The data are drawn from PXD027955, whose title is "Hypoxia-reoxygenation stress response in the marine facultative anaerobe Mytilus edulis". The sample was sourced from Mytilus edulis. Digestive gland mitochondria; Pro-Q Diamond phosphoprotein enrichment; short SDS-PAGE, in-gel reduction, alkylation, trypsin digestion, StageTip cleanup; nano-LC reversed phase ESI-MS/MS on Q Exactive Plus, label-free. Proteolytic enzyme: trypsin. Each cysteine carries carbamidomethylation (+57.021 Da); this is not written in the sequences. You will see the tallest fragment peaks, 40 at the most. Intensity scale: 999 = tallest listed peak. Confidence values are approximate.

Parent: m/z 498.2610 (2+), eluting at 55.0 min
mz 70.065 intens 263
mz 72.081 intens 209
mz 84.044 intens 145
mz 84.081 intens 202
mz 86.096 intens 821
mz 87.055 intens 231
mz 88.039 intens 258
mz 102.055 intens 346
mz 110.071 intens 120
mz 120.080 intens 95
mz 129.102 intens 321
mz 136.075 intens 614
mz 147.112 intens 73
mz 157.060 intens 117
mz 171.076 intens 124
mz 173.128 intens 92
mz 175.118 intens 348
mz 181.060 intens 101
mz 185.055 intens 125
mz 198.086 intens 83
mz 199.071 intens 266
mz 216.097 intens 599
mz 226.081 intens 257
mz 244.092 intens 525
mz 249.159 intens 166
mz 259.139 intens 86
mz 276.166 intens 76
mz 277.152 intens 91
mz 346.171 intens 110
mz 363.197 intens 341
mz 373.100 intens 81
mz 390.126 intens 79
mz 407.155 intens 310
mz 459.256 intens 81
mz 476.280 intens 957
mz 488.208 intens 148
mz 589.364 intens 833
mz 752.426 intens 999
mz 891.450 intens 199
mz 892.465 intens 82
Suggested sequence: NEYILSTR (confidence 0.99)
Modifications: none; Monoisotopic mass: 994.5084 Da; Error: -0.9 ppm; Intensity explained: 73%; Bonds covered: 6 of 7; Organism: Mytilus edulis; Measured neutral mass: 994.507 Da
Fragment assignments:
mz 70.065 intens 263 ?
mz 72.081 intens 209 ?
mz 84.044 intens 145 imm. E-H2O
mz 84.081 intens 202 ?
mz 86.096 intens 821 imm. L/I
mz 87.055 intens 231 a(1)
mz 88.039 intens 258 ?
mz 102.055 intens 346 imm. E
mz 110.071 intens 120 ?
mz 120.080 intens 95 ?
mz 129.102 intens 321 ?
mz 136.075 intens 614 imm. Y
mz 147.112 intens 73 ?
mz 157.060 intens 117 ?
mz 171.076 intens 124 ?
mz 173.128 intens 92 ?
mz 175.118 intens 348 y(1)
mz 181.060 intens 101 ?
mz 185.055 intens 125 ?
mz 198.086 intens 83 ?
mz 199.071 intens 266 ?
mz 216.097 intens 599 a(2)
mz 226.081 intens 257 b(2)-H2O
mz 244.092 intens 525 b(2)
mz 249.159 intens 166 internal-YI-CO
mz 259.139 intens 86 y(2)-NH3
mz 276.166 intens 76 y(2)
mz 277.152 intens 91 internal-YI
mz 346.171 intens 110 y(3)-NH3
mz 363.197 intens 341 y(3)
mz 373.100 intens 81 ?
mz 390.126 intens 79 b(3)-NH3
mz 407.155 intens 310 b(3)
mz 459.256 intens 81 y(4)-NH3
mz 476.280 intens 957 y(4)
mz 488.208 intens 148 ?
mz 589.364 intens 833 y(5)
mz 752.426 intens 999 y(6)
mz 891.450 intens 199 ?
mz 892.465 intens 82 ?